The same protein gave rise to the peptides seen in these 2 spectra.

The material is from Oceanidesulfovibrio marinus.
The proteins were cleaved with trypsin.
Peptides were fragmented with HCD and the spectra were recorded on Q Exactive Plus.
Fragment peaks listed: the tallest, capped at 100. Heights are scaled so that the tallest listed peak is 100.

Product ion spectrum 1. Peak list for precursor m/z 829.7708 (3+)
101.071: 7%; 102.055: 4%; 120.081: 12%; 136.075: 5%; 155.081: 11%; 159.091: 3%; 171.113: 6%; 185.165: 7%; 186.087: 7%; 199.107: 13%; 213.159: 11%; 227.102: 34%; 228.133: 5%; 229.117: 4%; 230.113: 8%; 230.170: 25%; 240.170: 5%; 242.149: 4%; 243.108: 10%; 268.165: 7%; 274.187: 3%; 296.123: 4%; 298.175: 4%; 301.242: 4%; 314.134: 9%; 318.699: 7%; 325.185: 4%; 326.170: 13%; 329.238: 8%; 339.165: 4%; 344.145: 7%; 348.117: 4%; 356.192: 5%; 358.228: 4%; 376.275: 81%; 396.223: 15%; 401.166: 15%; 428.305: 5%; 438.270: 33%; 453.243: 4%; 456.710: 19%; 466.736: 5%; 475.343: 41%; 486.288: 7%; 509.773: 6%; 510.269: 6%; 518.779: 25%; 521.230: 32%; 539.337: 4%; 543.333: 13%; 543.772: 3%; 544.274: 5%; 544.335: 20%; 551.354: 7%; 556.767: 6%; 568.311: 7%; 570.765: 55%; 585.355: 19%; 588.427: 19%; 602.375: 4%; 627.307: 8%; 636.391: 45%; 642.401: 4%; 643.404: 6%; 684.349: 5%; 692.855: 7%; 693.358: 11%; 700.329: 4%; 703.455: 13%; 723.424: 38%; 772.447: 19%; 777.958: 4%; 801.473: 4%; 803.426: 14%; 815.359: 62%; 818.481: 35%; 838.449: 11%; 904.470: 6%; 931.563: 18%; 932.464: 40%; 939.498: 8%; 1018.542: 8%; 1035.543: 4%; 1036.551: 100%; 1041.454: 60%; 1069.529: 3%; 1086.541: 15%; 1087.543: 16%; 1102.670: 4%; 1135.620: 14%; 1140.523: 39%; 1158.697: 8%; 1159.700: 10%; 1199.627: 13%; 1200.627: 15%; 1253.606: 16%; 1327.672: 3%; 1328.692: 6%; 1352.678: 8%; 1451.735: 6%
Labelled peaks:
* 376.275 = y1 +K(tmt)
* 539.337 = y2 +Y
* 636.391 = y3 +P
* 318.699 = y3^2
* 723.424 = y4 +S
* 838.449 = y5 +D
* 939.498 = y6 +T
* 1036.551 = y7 +P
* 518.779 = y7^2
* 1135.620 = y8 +V
* 568.311 = y8^2
* 700.329 = b3 +(tmt)-YC(cam)F
* 815.359 = b4 +D
* 1041.454 = b6 +PE
* 1140.523 = b7 +V
* 1253.606 = b8 +L
* 1352.678 = b9 +V
* 1451.735 = b10 +V
* 1018.542 = y7-H2O
* 509.773 = y7-H2O^2
* 510.269 = y7-NH3^2
* 296.123 = internal-PTD-H2O
* 298.175 = internal-VPT
* 314.134 = internal-PTD
* 326.170 = internal-PEV
* 401.166 = internal-PTDS
* 102.055 = immonium E
* 120.081 = immonium F
* 136.075 = immonium Y
* 230.170 = cleaved tag
Hits:
1) (tmt)-YC(cam)FDPEVLVVPTDSPYK(tmt) (near certain)

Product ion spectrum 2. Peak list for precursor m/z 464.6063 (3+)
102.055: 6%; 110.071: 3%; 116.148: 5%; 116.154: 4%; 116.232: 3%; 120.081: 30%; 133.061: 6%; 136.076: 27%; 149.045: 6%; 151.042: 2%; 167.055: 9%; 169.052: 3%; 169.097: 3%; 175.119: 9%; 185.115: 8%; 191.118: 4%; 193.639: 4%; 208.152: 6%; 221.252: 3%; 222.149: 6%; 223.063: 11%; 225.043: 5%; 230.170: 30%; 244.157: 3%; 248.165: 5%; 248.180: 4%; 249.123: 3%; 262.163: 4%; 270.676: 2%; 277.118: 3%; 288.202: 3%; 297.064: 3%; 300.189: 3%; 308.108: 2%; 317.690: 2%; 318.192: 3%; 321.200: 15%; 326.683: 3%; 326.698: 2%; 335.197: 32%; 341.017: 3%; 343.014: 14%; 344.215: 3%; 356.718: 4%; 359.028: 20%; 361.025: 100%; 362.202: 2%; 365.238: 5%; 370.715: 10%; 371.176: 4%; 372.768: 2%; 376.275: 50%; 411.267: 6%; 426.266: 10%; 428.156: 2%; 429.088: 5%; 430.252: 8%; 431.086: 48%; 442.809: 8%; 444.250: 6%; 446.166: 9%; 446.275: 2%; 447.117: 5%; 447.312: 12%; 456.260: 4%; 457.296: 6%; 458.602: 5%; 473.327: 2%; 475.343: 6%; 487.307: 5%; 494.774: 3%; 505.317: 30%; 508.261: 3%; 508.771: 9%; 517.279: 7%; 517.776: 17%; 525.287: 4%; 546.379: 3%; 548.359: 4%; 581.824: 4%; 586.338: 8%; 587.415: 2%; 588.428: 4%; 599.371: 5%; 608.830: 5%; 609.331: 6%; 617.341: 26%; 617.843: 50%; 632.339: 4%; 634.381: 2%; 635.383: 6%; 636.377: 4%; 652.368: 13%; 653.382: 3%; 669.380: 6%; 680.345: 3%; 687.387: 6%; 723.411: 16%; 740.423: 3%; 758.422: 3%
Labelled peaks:
* 376.275 = y1 +K(tmt)
* 505.317 = y2 +E
* 326.698 = y3^2 +F
* 193.639 = b1^2 +(tmt)-R
* 222.149 = b2^2 +G
* 270.676 = b3^2 +P
* 335.197 = b4^2 +E
* 740.423 = b5 +A
* 370.715 = b5^2
* 444.250 = b6^2 +F
* 508.771 = b7^2 +E
* 487.307 = y2-H2O
* 244.157 = y2-H2O^2
* 634.381 = y3-H2O
* 317.690 = y3-H2O^2
* 426.266 = b2-NH3
* 262.163 = b3-NH3^2
* 326.683 = b4-NH3^2
* 362.202 = b5-NH3^2
* 458.602 = precursor-H2O^3
* 102.055 = immonium E
* 120.081 = immonium F
* 230.170 = cleaved tag
Hits:
1) (tmt)-RGPEAFEK(tmt) (near certain)

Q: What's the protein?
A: Tripartite tricarboxylate transporter substrate binding protein (DQK91_02585, A0A6P1ZQS4).

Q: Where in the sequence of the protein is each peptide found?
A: YCFDPEVLVVPTDSPYK (120-136), RGPEAFEK (291-298).

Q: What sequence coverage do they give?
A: 8% of the sequence (25 out of 316 residues).